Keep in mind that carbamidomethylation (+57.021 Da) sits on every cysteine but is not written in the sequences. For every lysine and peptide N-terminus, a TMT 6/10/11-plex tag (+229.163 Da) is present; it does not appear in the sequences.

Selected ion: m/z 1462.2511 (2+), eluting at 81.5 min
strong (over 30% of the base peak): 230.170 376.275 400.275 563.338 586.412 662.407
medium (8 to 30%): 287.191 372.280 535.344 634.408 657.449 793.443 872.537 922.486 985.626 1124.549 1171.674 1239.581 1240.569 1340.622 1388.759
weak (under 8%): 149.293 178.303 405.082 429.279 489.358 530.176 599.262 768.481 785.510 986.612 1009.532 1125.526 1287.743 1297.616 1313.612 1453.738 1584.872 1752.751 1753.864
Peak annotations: 376.275 -> y1 +K | 489.358 -> y2 +I | 586.412 -> y3 +P | 657.449 -> y4 +A | 785.510 -> y5 +Q | 872.537 -> y6 +S | 985.626 -> y7 +L | 287.191 -> b1 +G | 400.275 -> b2 +I | 563.338 -> b3 +Y | 662.407 -> b4 +V | 793.443 -> b5 +M | 922.486 -> b6 +E | 1009.532 -> b7 +S | 1124.549 -> b8 +D | 1239.581 -> b9 +D | 1340.622 -> b10 +T | 768.481 -> y5-17 | 372.280 -> a2 | 535.344 -> a3 | 634.408 -> a4 | 1453.738 -> p-17(2+) | 599.262 -> int PVTDAD | 230.170 -> tag ion
Match: GIYVMESDDTPVTDADLSQAPIK - 0.99
PTMs: only the fixed ones
Molecular formula: C122[13C]8H209N27[15N]2O44S
Calculated mass: 2922.4938 Da
Share of listed intensity explained: 83%
Bonds covered: 17 of 22
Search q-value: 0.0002
Protein: Calmodulin-regulated spectrin-associated protein 1 (Camsap1, A2AHC3)
Location: 117-139
Order taken from the database: P11-D16

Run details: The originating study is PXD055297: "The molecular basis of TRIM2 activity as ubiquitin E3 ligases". Species listed for the study: Homo sapiens and Mus musculus. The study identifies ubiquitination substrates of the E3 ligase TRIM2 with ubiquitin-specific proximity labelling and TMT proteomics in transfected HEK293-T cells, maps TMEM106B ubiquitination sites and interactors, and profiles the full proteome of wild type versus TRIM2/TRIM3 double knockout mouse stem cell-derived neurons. The sample: method: TMT isobaric labelling, high pH reversed-phase fractionation, nanoLC-MS/MS DDA; fraction: fraction 10. The sample was digested using trypsin. Fragmentation used: HCD.